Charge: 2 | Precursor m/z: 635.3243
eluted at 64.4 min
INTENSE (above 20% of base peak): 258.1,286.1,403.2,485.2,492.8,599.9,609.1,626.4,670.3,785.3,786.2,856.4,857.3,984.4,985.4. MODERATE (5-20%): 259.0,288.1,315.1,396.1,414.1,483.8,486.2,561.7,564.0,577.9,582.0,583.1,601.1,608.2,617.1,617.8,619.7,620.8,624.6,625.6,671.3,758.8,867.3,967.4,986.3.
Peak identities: 288.1 y(2) +LR; 403.2 y(3) +D; 670.3 y(6) +PAV; 785.3 y(7) +D; 856.4 y(8) +A; 984.4 y(9) +Q; 492.8 y(9)++; 286.1 b(2) +(cam)-DI; 414.1 b(3) +Q; 485.2 b(4) +A; 867.3 b(8); 967.4 y(9)-NH3; 483.8 y(9)-H2O++; 396.1 b(3)-H2O; 258.1 a(2); 626.4 parent-H2O++; 486.2 b(4) isotope; 671.3 y(6) isotope; 857.3 y(8) isotope; 985.4 y(9) isotope
Candidate: (cam)-DIQADPAVDLR - 45%; alternatively anything else - 55%
Measured neutral mass: 1268.634 Da

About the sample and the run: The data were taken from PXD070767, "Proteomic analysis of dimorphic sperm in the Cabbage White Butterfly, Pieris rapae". The origin of the sample is Pieris rapae rapae. Recorded for this sample: health: wild-caught adult male. Protein cleavage by trypsin. Acquired on Orbitrap Fusion Lumos with CID. MS2 resolution: low (0.5 m/z tolerance).